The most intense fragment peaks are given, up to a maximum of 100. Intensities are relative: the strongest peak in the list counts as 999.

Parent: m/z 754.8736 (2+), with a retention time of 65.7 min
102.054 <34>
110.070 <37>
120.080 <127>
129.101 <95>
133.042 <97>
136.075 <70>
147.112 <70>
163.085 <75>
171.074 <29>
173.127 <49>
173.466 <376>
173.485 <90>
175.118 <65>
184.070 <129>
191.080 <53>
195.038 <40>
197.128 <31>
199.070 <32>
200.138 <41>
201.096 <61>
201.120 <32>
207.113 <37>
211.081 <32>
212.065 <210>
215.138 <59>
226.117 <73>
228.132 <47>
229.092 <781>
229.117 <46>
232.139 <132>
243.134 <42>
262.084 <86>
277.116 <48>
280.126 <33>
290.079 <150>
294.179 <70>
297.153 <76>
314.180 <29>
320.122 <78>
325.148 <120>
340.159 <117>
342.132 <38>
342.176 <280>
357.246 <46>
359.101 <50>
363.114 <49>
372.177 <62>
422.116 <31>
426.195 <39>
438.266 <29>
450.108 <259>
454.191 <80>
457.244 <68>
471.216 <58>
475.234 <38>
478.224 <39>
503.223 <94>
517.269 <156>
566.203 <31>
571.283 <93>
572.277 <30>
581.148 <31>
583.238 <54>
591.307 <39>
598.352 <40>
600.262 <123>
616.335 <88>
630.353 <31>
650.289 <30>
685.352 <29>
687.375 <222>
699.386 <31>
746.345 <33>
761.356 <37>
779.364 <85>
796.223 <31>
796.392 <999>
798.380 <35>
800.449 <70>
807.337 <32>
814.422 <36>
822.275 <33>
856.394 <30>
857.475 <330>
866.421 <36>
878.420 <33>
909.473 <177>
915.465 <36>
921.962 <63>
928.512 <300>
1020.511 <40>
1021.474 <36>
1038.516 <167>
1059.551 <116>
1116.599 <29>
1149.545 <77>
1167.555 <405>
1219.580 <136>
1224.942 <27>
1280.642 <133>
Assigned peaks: 147.112 -> y(1) +K, 294.179 -> y(2) +F, 457.244 -> y(3) +Y, 571.283 -> y(4) +N, 796.392 -> y(6) +PQ, 909.473 -> y(7) +I, 1038.516 -> y(8) +E, 1167.555 -> y(9) +E, 1280.642 -> y(10) +I, 229.092 -> b(2) +NN, 342.176 -> b(3) +I, 471.216 -> b(4) +E, 600.262 -> b(5) +E, 129.101 -> y(1)-18, 779.364 -> y(6)-17, 1020.511 -> y(8)-18, 1149.545 -> y(9)-18, 211.081 -> b(2)-18, 212.065 -> b(2)-17, 325.148 -> b(3)-17, 454.191 -> b(4)-17, 201.096 -> a(2), 314.180 -> a(3), 200.138 -> internal NI-28, 215.138 -> internal IE-28, 226.117 -> internal PQ, 228.132 -> internal NI, 243.134 -> internal IE, 340.159 -> internal PQN, 503.223 -> internal PQNY, 650.289 -> internal PQNYF, 102.054 -> E immonium, 120.080 -> F immonium, 136.075 -> Y immonium
Best match: NNIEEIPQNYFK
Estimated confidence: 0.99
Chemical formula: C68H101N17O22; Calculated mass: 1507.7307 Da; Error: +1.3 ppm; Matched intensity: 51%; Bond coverage: 9 of 11; Neutral mass: 1507.733 Da; Order not shown by the fragments: P7-Q8
Probably mixed in: C[Carbamidomethyl]EC[Carbamidomethyl]MAGLAVGLDGR (2+), giving 175.118 -> y(1), 232.139 -> y(2), 290.079 -> b(2), 450.108 -> b(3), 517.269 -> y(5), 581.148 -> b(4), 616.335 -> y(6), 687.375 -> y(7), 857.475 -> y(9), 928.512 -> y(10), 1059.551 -> y(11), 1219.580 -> y(12)

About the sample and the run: Species of origin: Labeo rohita. SDS lysis, FASP trypsin digestion, C18 tip cleanup; 1 ug peptides on Easy-nLC 1200 with Orbitrap Fusion, 120 min gradient, DDA, label-free quantification. The sample: material: intestine tissue; treatment: vehicle (PBS injection); time: 48 hours post infection. For digestion, trypsin was used. Peptides were fragmented with HCD and the spectra were recorded on Orbitrap Fusion.